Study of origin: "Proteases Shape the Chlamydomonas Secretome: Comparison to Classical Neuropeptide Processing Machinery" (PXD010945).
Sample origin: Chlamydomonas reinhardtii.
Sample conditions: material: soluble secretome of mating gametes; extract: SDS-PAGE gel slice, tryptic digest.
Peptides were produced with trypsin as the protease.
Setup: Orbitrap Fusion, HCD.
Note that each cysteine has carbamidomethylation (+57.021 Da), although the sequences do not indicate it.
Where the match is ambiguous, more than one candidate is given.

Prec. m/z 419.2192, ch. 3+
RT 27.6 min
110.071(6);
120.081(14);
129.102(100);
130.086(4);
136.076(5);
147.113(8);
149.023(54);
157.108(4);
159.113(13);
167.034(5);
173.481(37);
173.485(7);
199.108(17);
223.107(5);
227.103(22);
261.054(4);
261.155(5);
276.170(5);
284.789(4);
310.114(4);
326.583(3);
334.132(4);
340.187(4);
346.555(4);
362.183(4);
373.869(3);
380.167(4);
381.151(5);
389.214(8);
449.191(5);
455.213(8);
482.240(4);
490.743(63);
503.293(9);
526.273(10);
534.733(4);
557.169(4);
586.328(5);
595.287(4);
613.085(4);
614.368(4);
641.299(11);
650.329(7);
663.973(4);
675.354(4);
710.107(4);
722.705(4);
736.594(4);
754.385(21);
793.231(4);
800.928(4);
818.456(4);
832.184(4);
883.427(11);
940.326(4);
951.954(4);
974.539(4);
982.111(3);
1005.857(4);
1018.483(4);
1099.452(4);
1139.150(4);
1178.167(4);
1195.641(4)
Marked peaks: 110.071: imm H | 120.081: imm F | 129.102: y1-H2O | 130.086: y1-NH3 | 147.113: y1 | 261.155: y2 | 276.170: b2 | 310.114: internal DHG | 340.187: internal PEI | 380.167: internal HGAN | 381.151: internal DHGA | 389.214: y4 | 455.213: internal PEID | 490.743: y9^2+ | 526.273: y5 | 641.299: y6 | 754.385: y7 | 883.427: y8
Plausible peptides: {"FKPEIDHGANK": "99%"}
Mods: none
Formula: C56H86N16O17
Mass error: +0.1 ppm
Bonds covered: 8 of 10
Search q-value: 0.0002
Source protein: L-ascorbate peroxidase (apx1, O49822)
Species: Chlamydomonas reinhardtii